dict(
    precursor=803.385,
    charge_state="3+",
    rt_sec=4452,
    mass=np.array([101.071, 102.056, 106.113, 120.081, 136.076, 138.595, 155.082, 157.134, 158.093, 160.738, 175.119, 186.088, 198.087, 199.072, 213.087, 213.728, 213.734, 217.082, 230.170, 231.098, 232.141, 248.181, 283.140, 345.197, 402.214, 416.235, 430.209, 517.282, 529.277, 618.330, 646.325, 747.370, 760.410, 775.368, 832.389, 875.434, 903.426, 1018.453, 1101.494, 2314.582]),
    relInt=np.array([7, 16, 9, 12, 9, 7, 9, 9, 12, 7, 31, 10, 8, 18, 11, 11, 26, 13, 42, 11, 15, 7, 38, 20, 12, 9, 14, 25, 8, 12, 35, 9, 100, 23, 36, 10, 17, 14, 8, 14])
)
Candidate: [TMT6plex]-DATEEGADTEALTDPGQFVGR (confidence 99%)
Bond coverage: 12 of 20
Precursor neutral mass: 2407.133 Da
Order taken from the database: T9-T13, P15-V19
What each peak is: 101.071 -> imm. Q, 102.056 -> imm. E, 120.081 -> imm. F, 155.082 -> PG internal, 158.093 -> y1-NH3, 175.119 -> y1, 186.088 -> GQ internal, 199.072 -> DT-H2O internal, 213.087 -> DP internal, 217.082 -> DT internal, 230.170 -> cleaved tag, 231.098 -> TE internal, 232.141 -> y2, 283.140 -> PGQ internal, 345.197 -> b1, 416.235 -> b2, 430.209 -> PGQF internal, 517.282 -> b3, 529.277 -> PGQFV internal, 618.330 -> a4, 646.325 -> b4, 747.370 -> a5, 760.410 -> y7, 775.368 -> b5, 832.389 -> b6, 875.434 -> y8, 903.426 -> b7, 1018.453 -> b8, 1101.494 -> b9-H2O

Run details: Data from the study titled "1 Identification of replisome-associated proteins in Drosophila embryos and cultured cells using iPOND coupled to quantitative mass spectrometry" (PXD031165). Taxonomy: Drosophila melanogaster. Proteolysis: trypsin. Fragmentation used: HCD.